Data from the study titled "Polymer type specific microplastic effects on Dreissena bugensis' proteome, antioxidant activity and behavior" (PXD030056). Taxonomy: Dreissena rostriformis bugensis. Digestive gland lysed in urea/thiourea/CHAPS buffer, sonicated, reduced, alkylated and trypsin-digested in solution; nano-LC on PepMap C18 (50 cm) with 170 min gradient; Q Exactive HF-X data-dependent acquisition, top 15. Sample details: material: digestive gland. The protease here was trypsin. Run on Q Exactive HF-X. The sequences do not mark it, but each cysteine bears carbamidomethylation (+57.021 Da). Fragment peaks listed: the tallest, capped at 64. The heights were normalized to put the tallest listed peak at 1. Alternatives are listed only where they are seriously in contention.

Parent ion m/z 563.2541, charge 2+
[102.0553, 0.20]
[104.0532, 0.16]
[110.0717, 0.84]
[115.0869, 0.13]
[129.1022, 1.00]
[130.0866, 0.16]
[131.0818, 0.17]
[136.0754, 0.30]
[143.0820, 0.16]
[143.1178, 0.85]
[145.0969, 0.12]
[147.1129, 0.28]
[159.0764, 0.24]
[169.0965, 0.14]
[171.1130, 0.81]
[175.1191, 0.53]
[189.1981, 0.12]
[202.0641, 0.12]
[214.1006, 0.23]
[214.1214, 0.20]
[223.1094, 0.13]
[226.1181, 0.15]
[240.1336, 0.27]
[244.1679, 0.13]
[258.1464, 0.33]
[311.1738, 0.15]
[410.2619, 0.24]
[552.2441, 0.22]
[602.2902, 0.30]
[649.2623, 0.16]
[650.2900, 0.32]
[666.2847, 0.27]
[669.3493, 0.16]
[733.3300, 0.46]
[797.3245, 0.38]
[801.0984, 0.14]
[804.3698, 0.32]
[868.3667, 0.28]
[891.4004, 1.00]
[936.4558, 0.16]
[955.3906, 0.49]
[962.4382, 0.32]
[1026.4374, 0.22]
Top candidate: VASAMNTEM(+15.99)R
Match confidence: 0.99
Not ruled out: none
Mods: oxidation on M9 | Theoretical neutral mass: 1124.4954 Da | Cleavages seen: 8 of 9 | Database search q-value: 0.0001 | Protein: Protein disulfide-isomerase (DPMN_114495, A0A9D4QRL5) | Residues: 165-174 | Order taken from the database: T7-E8
Annotation: 102.0553 (Imm-E); 104.0532 (Imm-M); 131.0818 (int AS-CO); 143.1178 (a2); 159.0764 (int AS); 171.1130 (b2); 175.1191 (y1); 240.1336 (b3-H2O); 258.1464 (b3); 311.1738 (b4-H2O); 552.2441 (y4); 602.2902 (y5-CH4SO); 649.2623 (y5-NH3); 666.2847 (y5); 733.3300 (y6-CH4SO); 797.3245 (y6); 804.3698 (b8); 868.3667 (y7); 891.4004 (y8-CH4SO); 955.3906 (y8); 962.4382 (y9-CH4SO); 1026.4374 (y9)